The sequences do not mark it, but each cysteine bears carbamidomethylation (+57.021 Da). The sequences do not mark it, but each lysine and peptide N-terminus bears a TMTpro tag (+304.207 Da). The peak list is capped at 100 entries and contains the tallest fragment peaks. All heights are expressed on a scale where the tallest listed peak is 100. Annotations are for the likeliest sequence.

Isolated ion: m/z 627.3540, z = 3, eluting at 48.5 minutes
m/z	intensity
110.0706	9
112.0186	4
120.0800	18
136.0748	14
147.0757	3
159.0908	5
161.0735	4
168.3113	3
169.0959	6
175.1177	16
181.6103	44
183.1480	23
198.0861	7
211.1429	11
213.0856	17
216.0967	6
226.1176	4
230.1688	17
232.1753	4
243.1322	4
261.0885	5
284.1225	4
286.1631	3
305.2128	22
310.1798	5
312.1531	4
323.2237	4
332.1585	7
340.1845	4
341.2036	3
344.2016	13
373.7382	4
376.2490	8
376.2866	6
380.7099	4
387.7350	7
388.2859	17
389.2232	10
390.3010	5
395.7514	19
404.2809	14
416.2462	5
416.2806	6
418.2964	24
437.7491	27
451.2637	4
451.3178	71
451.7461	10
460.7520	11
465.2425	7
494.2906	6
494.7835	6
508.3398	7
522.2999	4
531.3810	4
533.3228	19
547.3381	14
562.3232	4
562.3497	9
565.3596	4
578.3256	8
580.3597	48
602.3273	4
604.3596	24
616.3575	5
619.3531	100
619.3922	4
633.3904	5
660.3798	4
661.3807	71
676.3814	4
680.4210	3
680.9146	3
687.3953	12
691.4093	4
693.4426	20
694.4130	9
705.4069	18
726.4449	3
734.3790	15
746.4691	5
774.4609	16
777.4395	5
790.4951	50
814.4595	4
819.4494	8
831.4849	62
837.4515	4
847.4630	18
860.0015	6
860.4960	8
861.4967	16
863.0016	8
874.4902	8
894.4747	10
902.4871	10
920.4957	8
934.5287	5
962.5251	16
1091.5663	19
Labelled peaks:
y1 175.12
y3 451.26
y4 522.30
y5 619.35
y5++ 310.18
y6 734.38
y7 847.46
b1 404.28
b2 533.32
b3 604.36
b4 705.41
b5 819.45
b6 920.50
y5-NH3 602.33
b4-H2O 687.40
b6-H2O 902.49
a1 376.29
int(DPA) 284.12
int(PAY) 332.16
immonium Y 136.07
tag ion 305.21
Best hit: VEATNTLIDPAYLR
Reliability: 99%
Molecular formula: C78[13C]7H139N19[15N]2O26 | Precursor error: +1.4 ppm | Cleavages seen: 12 of 13 | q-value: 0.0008 | Species: Homo sapiens | Measured neutral mass: 1879.040 Da | Residues the ladder does not order: Y12-L13
Probably co-isolated: LENIGMEPLEK, 3+, precursor 627.69. Ions: y1 451.32, b2 547.34, y2 580.36, b3 661.38, y3 693.44, b4 774.46, y4 790.50, b5 831.48, b6 962.53, b7 1091.57

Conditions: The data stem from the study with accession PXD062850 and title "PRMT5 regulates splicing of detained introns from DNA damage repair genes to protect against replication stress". In terms of species, the sample is from Homo sapiens. Recorded for this sample: material: Merkel cell carcinoma cells. enzyme=trypsin. MS2 spectra: HCD, acquired on Orbitrap Eclipse.